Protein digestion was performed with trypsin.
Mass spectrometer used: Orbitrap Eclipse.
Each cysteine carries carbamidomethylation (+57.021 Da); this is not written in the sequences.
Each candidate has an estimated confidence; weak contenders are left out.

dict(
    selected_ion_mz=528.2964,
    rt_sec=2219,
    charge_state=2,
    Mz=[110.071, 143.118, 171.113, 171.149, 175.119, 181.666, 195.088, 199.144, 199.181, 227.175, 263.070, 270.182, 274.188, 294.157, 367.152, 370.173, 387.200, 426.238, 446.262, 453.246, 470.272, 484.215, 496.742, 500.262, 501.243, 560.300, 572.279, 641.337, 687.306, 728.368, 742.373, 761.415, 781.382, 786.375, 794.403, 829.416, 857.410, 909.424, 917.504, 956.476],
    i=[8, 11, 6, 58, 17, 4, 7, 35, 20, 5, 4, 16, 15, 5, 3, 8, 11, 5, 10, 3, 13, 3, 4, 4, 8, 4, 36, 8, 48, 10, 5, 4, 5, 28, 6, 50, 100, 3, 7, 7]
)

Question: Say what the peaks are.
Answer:
* 175.12 = y1
* 470.27 = y4
* 641.34 = y6
* 728.37 = y7
* 829.42 = y8
* 227.18 = b2
* 453.25 = y4-NH3
* 199.18 = a2

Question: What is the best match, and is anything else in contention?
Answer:
  LITSGNPPTR [99%]

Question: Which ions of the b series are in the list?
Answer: b2.

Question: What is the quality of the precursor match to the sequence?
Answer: Theoretical m/z 528.2958; mass error +1.1 ppm.